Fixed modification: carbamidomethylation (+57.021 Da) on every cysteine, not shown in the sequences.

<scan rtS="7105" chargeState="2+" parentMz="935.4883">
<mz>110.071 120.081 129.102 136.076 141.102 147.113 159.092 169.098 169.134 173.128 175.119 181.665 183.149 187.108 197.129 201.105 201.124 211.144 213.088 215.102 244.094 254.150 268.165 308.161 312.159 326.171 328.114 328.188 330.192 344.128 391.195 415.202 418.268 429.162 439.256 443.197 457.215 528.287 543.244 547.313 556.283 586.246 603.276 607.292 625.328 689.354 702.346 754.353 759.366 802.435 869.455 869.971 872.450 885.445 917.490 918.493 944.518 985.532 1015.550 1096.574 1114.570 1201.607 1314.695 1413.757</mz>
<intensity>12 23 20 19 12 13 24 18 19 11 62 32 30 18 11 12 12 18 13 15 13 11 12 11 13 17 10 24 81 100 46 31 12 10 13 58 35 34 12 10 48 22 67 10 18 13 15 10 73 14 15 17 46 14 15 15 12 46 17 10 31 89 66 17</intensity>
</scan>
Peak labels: 175.119 [y1+]; 391.195 [y3+]; 603.276 [y5+]; 702.346 [y6+]; 759.366 [y7+]; 872.450 [y8+]; 985.532 [y9+]; 1114.570 [y10+]; 1201.607 [y11+]; 1314.695 [y12+]; 1413.757 [y13+]; 211.144 [b2+]; 457.215 [b4+]; 556.283 [b5+]; 885.445 [b8+]; 586.246 [y5-NH3+]; 1096.574 [y10-H2O+]; 183.149 [a2+]; 528.287 [a5+]; 169.134 [internal-VP-CO]; 173.128 [internal-IS-CO]; 187.108 [internal-DV-CO]; 197.129 [internal-VP]; 201.124 [internal-IS]; 213.088 [internal-PD]; 215.102 [internal-DV]; 254.150 [internal-GVP]; 312.159 [internal-VPD]; 328.188 [internal-DVI]; 344.128 [internal-PMD]; 429.162 [internal-PDTD]; 443.197 [internal-PMDV]
Call: LPMDVISELIGVPDTDR
Estimated confidence: 95%
PTMs: none; Calculated mass: 1868.9554 Da; Precursor mass error: +3.6 ppm; Cleavages seen: 12 of 16; Species: Mycobacterium tuberculosis; Observed mass: 1868.962 Da; Order taken from the database: L1-P2, M3-D4, P13-D14, T15-D16

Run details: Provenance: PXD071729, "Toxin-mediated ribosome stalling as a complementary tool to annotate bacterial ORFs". The sample under study is from Mycobacterium tuberculosis H37Rv. Digestion was done with trypsin. Measured on Orbitrap Eclipse.